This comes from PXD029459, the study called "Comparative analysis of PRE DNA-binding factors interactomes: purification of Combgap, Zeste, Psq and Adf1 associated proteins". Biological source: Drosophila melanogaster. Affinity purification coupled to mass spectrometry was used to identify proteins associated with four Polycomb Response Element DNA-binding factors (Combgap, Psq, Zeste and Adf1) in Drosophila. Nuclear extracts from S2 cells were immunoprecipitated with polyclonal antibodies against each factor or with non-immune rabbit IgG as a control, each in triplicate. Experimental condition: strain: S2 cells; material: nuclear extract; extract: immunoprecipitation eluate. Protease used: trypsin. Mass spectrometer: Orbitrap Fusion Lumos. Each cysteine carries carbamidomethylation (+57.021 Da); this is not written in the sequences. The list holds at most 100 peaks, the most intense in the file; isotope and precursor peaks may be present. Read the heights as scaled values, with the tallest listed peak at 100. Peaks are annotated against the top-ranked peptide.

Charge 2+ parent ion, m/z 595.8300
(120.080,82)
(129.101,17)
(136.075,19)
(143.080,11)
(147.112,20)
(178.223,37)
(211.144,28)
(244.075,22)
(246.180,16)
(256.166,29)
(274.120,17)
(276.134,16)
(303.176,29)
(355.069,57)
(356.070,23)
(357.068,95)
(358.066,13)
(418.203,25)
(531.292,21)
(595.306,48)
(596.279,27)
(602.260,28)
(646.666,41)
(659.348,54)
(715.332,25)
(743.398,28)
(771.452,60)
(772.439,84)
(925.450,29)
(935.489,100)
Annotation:
m/z 935.49: y7
m/z 772.44: y6
m/z 659.35: y5
m/z 303.18: y2
m/z 256.17: b3
m/z 418.20: y3
m/z 531.29: y4
m/z 136.08: imm(Y)
m/z 143.08: b2
Interpretation: AALYIQLDQR
Match probability: 99%
Modifications: none | Chemical formula: C53H87N15O16 | Monoisotopic mass: 1189.6455 Da | Bonds covered: 7 of 9 | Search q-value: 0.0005 | Protein match: RE66761p (Tom70, Q8MT29) | Location: 341-350 | Taxon: Drosophila melanogaster | Residues the ladder does not order: Q9-R10